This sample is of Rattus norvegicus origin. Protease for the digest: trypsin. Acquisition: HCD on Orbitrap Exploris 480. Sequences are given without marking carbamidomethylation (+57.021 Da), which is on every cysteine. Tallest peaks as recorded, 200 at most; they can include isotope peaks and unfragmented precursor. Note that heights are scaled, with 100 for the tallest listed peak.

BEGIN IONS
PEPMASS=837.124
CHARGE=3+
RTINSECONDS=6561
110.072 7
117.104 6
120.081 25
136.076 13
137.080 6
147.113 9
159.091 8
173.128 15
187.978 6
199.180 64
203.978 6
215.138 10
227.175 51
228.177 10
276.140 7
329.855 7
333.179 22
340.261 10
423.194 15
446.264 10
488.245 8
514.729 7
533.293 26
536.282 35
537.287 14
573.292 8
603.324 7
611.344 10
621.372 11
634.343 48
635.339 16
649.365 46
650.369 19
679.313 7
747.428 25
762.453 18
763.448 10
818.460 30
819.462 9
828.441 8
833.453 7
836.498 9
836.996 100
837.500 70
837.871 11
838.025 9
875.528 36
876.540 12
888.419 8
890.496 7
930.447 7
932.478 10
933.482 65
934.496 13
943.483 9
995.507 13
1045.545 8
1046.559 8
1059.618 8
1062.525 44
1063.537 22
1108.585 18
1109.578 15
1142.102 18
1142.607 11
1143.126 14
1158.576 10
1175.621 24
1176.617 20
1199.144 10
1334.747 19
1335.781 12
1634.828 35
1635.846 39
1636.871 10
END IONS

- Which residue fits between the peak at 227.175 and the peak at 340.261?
  Delta = 113.086; match: leucine or isoleucine (L/I) (residue mass 113.084).

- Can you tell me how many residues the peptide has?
  23 residues.

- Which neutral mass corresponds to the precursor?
  Subtract 1.00728 from the m/z and multiply the result by 3: 2508.350 Da.

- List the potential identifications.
  ILLADVHLPSFQLEDALTSIGEK
Assignment confidence: very strong

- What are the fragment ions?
  y9 = 933.482 | a2 = 199.180 | b2 = 227.175 | y6 = 634.343 | y10 = 1062.525 | b8 = 875.528 | y15 = 1634.828 | y8 = 818.460 | y5 = 533.293 | y7 = 747.428 | immonium F = 120.081 | y11 = 1175.621 | y10 isotope = 1063.537 | y3 = 333.179 | y11 isotope = 1176.617 | b12 = 1334.747 | b7 = 762.453 | b21-H2O++ = 1108.585 | y21++ = 1142.102 | y21++ isotope = 1142.607 | int(LT) = 215.138 | y11-NH3 = 1158.576 | b2 isotope = 228.177 | y4 = 446.264 | b3 = 340.261 | y8 isotope = 819.462 | y1 = 147.113 | b10 = 1059.618 | immonium H = 110.072

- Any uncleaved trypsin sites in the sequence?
  The peptide contains none.

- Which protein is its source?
  T-complex 11 like 1 (Tcp11l1, A0A8I5ZPS2), residues 377 to 399.

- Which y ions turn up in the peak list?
  y1, y3, y4, y5, y6, y7, y8, y9, y10, y11, y15 and y21.